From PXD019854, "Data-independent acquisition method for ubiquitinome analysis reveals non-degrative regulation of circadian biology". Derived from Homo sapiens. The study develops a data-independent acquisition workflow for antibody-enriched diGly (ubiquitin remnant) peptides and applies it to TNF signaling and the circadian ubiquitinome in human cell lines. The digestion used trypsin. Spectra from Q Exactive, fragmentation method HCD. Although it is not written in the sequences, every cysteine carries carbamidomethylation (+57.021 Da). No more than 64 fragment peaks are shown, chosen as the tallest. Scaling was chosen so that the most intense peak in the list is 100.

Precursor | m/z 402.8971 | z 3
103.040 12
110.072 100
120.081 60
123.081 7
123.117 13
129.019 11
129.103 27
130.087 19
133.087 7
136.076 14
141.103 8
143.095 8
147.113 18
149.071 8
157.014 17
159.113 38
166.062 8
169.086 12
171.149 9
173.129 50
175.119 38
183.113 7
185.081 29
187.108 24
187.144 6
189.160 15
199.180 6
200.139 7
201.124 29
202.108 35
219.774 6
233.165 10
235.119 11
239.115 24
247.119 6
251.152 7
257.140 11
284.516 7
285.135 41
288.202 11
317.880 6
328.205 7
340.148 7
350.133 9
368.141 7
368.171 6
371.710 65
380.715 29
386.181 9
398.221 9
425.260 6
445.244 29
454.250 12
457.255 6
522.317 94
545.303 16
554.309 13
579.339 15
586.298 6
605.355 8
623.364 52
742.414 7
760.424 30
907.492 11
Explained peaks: 175.119 -> y_1 | 288.202 -> y_2 | 425.260 -> y_3 | 522.317 -> y_4 | 623.364 -> y_5 | 760.424 -> y_6 | 380.715 -> y_6 2+ | 907.492 -> y_7 | 454.250 -> y_7 2+ | 554.309 -> y_9 2+ | 187.108 -> b_2 | 605.355 -> y_5-H2O | 742.414 -> y_6-H2O | 371.710 -> y_6-H2O 2+ | 445.244 -> y_7-H2O 2+ | 545.303 -> y_9-H2O 2+ | 159.113 -> a_2 | 173.129 -> int. SL-CO | 183.113 -> int. SL-H2O | 201.124 -> int. SL | 235.119 -> int. PH | 239.115 -> int. HT | 251.152 -> int. HL | 257.140 -> int. FH-CO | 285.135 -> int. FH | 368.171 -> int. FHT-H2O | 386.181 -> int. FHT | 398.221 -> int. LFH | 110.072 -> H immonium | 120.081 -> F immonium
Sequences that fit:
1. VSLFHTPHLR	0.99
Mods: none
Formula: C56H87N17O13
Calculated mass: 1205.6669 Da
Matched intensity: 69%
Backbone bonds with an ion: 9 of 9
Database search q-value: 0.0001
Measured neutral mass: 1205.669 Da
Order not shown by the fragments: none